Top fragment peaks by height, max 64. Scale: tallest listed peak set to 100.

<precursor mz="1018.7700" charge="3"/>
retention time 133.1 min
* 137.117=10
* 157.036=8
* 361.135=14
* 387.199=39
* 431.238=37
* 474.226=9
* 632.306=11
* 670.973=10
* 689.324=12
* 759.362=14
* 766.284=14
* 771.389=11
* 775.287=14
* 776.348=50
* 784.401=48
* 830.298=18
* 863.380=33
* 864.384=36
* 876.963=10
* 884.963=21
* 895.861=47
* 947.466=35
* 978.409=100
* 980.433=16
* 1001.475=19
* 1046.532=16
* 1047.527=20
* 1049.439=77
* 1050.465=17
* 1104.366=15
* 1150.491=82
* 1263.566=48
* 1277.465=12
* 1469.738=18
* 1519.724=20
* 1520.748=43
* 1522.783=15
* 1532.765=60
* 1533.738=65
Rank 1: YGSGQQC(cam)C(cam)YTADGTQLLTADSSGGSTPDR via the M+1 peak
Confidence in the match: good
Mods: carbamidomethylation on C7 and carbamidomethylation on C8; Calculated mass: 3052.2775 Da; Matched intensity: 45%; Bond coverage: 10 of 28; Protein: Sushi domain-containing protein 2 (SUSD2, Q9UGT4); Residues: 360-388; Organism: Homo sapiens
Ions assigned:
* 137.117=10 (none)
* 157.036=8 (none)
* 361.135=14 (int(ADSS))
* 387.199=39 (y3)
* 431.238=37 (none)
* 474.226=9 (none)
* 632.306=11 (y6)
* 670.973=10 (none)
* 689.324=12 (y7)
* 759.362=14 (none)
* 766.284=14 (none)
* 771.389=11 (none)
* 775.287=14 (none)
* 776.348=50 (y8)
* 784.401=48 (none)
* 830.298=18 (none)
* 863.380=33 (y9)
* 864.384=36 (y9 iso1)
* 876.963=10 (none)
* 884.963=21 (none)
* 895.861=47 (none)
* 947.466=35 (none)
* 978.409=100 (y10)
* 980.433=16 (none)
* 1001.475=19 (none)
* 1046.532=16 (none)
* 1047.527=20 (none)
* 1049.439=77 (y11)
* 1050.465=17 (none)
* 1104.366=15 (b9)
* 1150.491=82 (y12)
* 1263.566=48 (y13)
* 1277.465=12 (none)
* 1469.738=18 (none)
* 1519.724=20 (none)
* 1520.748=43 (none)
* 1522.783=15 (none)
* 1532.765=60 (none)
* 1533.738=65 (none)

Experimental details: The sample material stems from Homo sapiens. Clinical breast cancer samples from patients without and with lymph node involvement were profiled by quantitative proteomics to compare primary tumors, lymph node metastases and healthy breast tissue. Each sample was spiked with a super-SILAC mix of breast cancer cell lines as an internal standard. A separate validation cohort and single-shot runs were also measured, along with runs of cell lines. Peptides were produced with trypsin as the protease. Peptide fragmentation: HCD.